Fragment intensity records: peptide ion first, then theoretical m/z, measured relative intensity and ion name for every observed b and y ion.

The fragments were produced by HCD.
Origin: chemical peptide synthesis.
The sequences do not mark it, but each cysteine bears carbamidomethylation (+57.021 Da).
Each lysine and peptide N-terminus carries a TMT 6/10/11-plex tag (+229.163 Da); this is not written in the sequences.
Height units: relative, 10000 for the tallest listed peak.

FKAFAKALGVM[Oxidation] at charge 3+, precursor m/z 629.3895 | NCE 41
166.0532 → 10000 y1
265.1216 → 1740 y2
367.7519 → 3915 b2 2+
377.2386 → 3262 b1
403.2704 → 2391 b3 2+
476.8047 → 5870 b4 2+
512.3232 → 4130 b5 2+
690.9521 → 5870 b6 2+
726.4707 → 5218 b7 2+
783.0128 → 6741 b8 2+
805.5336 → 1522 b3
811.5235 → 4347 b9 2+
952.6021 → 1522 b4
1023.6392 → 1087 b5

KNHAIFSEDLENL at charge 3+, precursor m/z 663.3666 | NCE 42
132.1019 → 500 y1
246.1448 → 500 y2
294.2177 → 200 b1 2+
351.2392 → 600 b2 2+
419.7686 → 6299 b3 2+
455.2872 → 10000 b4 2+
511.8292 → 4800 b5 2+
585.3634 → 1801 b6 2+
587.4281 → 400 b1
628.8794 → 700 b7 2+
693.4007 → 500 b8 2+
701.4710 → 400 b2
750.9142 → 3401 b9 2+
838.5300 → 400 b3
909.5671 → 300 b4
1022.6511 → 100 b5

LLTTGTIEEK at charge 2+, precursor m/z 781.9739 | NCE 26
343.2543 → 10000 b1
376.2757 → 6699 y1
456.3383 → 9199 b2
505.3183 → 6099 y2
557.3860 → 5298 b3
634.3609 → 5200 y3
658.4337 → 5698 b4
715.4551 → 1100 b5
747.4450 → 3601 y4
816.5028 → 3201 b6
905.5141 → 5601 y6
929.5869 → 4399 b7
1006.5618 → 5898 y7
1058.6295 → 4800 b8
1107.6095 → 8799 y8
1187.6721 → 5298 b9
1220.6936 → 9600 y9

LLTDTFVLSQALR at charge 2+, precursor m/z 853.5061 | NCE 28
175.1190 → 3999 y1
288.2030 → 300 y2
343.2543 → 8999 b1
359.2401 → 500 y3
456.3383 → 6499 b2
487.2987 → 400 y4
557.3860 → 2100 b3
574.3307 → 1500 y5
672.4130 → 10000 b4
687.4148 → 1801 y6
773.4606 → 1400 b5
786.4832 → 1300 y7
920.5291 → 1700 b6
933.5516 → 1400 y8
1019.5975 → 2300 b7
1034.5994 → 8101 y9
1132.6815 → 2300 b8
1149.6262 → 2200 y10
1219.7135 → 600 b9
1250.6740 → 3999 y11
1363.7579 → 4800 y12
1418.8092 → 700 b11
1531.8933 → 1100 b12

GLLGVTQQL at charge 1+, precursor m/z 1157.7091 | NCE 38
260.1605 → 200 y2
287.1917 → 3401 b1
400.2757 → 7002 b2
513.3598 → 4600 b3
570.3813 → 10000 b4
669.4497 → 3601 b5
770.4974 → 1500 b6
898.5559 → 900 b7
1026.6145 → 300 b8

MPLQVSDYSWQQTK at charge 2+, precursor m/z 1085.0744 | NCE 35
361.2107 → 10000 b1
376.2757 → 3333 y1
458.2635 → 769 b2
477.3234 → 2820 y2
571.3475 → 1538 b3
605.3820 → 2563 y3
699.4061 → 3589 b4
733.4406 → 2307 y4
798.4745 → 2051 b5
885.5065 → 513 b6
904.9727 → 1538 y13 2+
919.5199 → 1794 y5
1000.5335 → 2563 b7
1006.5519 → 2307 y6
1163.5968 → 769 b8
1169.6152 → 2307 y7
1250.6288 → 1025 b9
1284.6422 → 769 y8
1371.6742 → 3076 y9
1436.7081 → 256 b10
1470.7427 → 1538 y10
1564.7667 → 256 b11
1598.8011 → 256 y11
1808.9380 → 1794 y13

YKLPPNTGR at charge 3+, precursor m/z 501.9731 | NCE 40
175.1190 → 6201 y1
232.1404 → 700 y2
272.6455 → 400 y5 2+
321.1719 → 500 y6 2+
333.1881 → 700 y3
375.7494 → 7300 b2 2+
393.2336 → 2200 b1
432.2914 → 10000 b3 2+
447.2310 → 600 y4
480.8178 → 900 b4 2+
544.2838 → 3301 y5
556.3429 → 1500 y8 2+
586.3656 → 2600 b6 2+
636.8895 → 200 b7 2+
641.3365 → 8301 y6
665.4002 → 1000 b8 2+
750.4915 → 1000 b2
754.4206 → 1899 y7
863.5755 → 800 b3
1111.6785 → 100 y8

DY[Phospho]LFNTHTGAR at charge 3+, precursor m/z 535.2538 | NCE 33
175.1190 → 1801 y1
246.1561 → 200 y2
271.1457 → 4500 y5 2+
303.1775 → 3401 y3
321.6695 → 2700 y6 2+
345.1971 → 800 b1
378.6910 → 2400 y7 2+
404.2252 → 10000 y4
452.2252 → 400 y8 2+
508.7672 → 100 y9 2+
541.2841 → 7402 y5
588.2268 → 3501 b2
600.7681 → 1200 b7 2+
630.2820 → 300 y10 2+
642.3318 → 3301 y6
651.2919 → 600 b8 2+
679.8026 → 400 b9 2+
701.3109 → 8398 b3
715.3212 → 700 b10 2+
756.3748 → 2600 y7
848.3793 → 4500 b4
903.4431 → 600 y8
962.4222 → 3401 b5
1063.4698 → 800 b6

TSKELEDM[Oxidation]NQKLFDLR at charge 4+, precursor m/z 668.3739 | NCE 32
175.1190 → 667 y1
288.2030 → 10000 y2
452.7788 → 444 b4 2+
509.3209 → 222 b5 2+
573.8422 → 667 b6 2+
631.3557 → 2666 b7 2+
670.0378 → 222 b11 3+
705.3923 → 667 y9 2+
707.7325 → 222 b12 3+
795.0976 → 6890 b14 3+
832.7923 → 222 b15 3+

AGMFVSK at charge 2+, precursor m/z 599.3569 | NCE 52
301.2073 → 4700 b1
358.2288 → 10000 b2
376.2757 → 2000 y1
463.3078 → 2600 y2
489.2693 → 7500 b3
562.3762 → 900 y3
636.3377 → 2200 b4
709.4446 → 200 y4
735.4061 → 300 b5

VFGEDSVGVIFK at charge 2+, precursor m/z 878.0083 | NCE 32
329.2386 → 10000 b1
376.2757 → 7900 y1
476.3070 → 3799 b2
523.3442 → 7598 y2
533.3285 → 1200 b3
636.4282 → 5601 y3
662.3711 → 2700 b4
713.8926 → 200 y11 2+
735.4966 → 1200 y4
777.3980 → 9399 b5
792.5181 → 6602 y5
864.4301 → 2700 b6
891.5865 → 1500 y6
963.4985 → 3201 b7
978.6185 → 7100 y7
1020.5200 → 2800 b8
1093.6455 → 1899 y8
1119.5884 → 3999 b9
1222.6881 → 700 y9
1232.6724 → 3000 b10
1279.7096 → 2500 y10
1379.7408 → 1400 b11
1426.7780 → 4399 y11

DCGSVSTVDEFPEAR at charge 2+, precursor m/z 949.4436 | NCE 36
175.1190 → 2600 y1
246.1561 → 5200 y2
345.1971 → 3000 b1
472.2514 → 2200 y4
505.2278 → 900 b2
562.2493 → 1000 b3
619.3198 → 4199 y5
649.2813 → 2600 b4
748.3624 → 10000 y6
835.3817 → 1500 b6
863.3893 → 800 y7
936.4294 → 1500 b7
962.4578 → 500 y8
1035.4978 → 1000 b8
1063.5055 → 600 y9
1150.5375 → 6899 y10
1249.6060 → 600 y11
1279.5674 → 3000 b10
1336.6379 → 500 y12
1393.6594 → 1200 y13
1426.6357 → 1600 b11
1553.6901 → 1700 y14
1652.7311 → 900 b13
1723.7682 → 200 b14

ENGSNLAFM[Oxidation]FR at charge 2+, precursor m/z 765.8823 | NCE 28
175.1190 → 6665 y1
322.1874 → 2500 y2
359.2128 → 7500 b1
473.2557 → 3333 b2
616.2912 → 1666 y4
617.3092 → 1666 b4
687.3283 → 1666 y5
731.3522 → 4167 b5
844.4362 → 5000 b6
914.4553 → 833 y7
915.4733 → 10000 b7
1058.5088 → 1666 y9
1062.5417 → 5000 b8
1172.5518 → 2500 y10
1209.5771 → 1666 b9
1356.6455 → 1666 b10

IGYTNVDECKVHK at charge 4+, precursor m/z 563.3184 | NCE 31
257.1710 → 322 y2 2+
306.7052 → 80 y3 2+
323.8918 → 40 y4 3+
343.2543 → 101 b1
376.2757 → 483 y1
377.2354 → 221 y5 3+
400.2757 → 161 b2
420.2496 → 583 y6 3+
458.5919 → 262 y7 3+
485.3341 → 241 y4 2+
491.6147 → 221 y8 3+
513.3347 → 724 y2
529.6290 → 141 y9 3+
563.3116 → 10000 y10 3+
565.3494 → 543 y5 2+
612.4031 → 201 y3
625.6660 → 101 b12 3+
629.8707 → 684 y6 2+
636.6732 → 80 y12 3+
664.3867 → 483 b4
687.3842 → 2012 y7 2+
736.9184 → 382 y8 2+
778.4297 → 1328 b5
793.9399 → 221 y9 2+
819.9317 → 262 b10 2+
844.4637 → 40 y10 2+
869.4659 → 221 b11 2+
877.4981 → 161 b6
954.5061 → 40 y12 2+
992.5250 → 382 b7
1121.5676 → 101 b8